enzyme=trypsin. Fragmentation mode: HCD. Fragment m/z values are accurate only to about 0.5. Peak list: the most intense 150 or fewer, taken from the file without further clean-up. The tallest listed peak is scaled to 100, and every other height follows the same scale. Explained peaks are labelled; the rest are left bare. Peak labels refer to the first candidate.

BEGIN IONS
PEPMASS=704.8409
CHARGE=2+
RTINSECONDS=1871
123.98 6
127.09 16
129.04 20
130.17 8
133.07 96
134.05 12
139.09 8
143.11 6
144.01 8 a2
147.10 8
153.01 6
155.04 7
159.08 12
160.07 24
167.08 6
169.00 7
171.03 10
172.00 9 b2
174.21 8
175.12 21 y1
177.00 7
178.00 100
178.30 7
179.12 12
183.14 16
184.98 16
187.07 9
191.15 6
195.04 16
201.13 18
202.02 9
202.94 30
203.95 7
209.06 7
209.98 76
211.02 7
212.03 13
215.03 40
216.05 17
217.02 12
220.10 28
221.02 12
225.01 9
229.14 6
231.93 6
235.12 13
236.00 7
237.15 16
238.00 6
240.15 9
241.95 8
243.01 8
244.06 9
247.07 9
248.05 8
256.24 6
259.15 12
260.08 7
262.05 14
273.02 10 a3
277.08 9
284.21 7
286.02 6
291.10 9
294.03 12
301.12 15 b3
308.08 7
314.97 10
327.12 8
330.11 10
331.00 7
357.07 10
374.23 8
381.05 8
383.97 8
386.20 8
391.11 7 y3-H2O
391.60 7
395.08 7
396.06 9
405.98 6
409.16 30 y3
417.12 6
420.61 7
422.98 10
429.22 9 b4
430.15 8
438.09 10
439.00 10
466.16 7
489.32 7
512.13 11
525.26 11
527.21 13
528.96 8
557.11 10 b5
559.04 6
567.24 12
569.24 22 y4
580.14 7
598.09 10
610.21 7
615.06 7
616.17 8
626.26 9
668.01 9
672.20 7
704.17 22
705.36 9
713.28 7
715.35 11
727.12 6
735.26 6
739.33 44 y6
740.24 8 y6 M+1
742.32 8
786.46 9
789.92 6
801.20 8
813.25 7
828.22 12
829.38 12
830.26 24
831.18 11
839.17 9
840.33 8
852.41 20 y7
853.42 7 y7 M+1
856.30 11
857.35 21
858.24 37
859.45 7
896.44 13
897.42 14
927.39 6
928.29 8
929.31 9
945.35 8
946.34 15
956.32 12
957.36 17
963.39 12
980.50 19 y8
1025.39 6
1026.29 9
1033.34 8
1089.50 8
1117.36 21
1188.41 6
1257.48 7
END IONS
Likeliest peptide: [+57.0215]-GGEQQLGLC[+57.0215]PHR
Confidence in the match: less likely, 35%
Also possible: other - more likely than not, 65%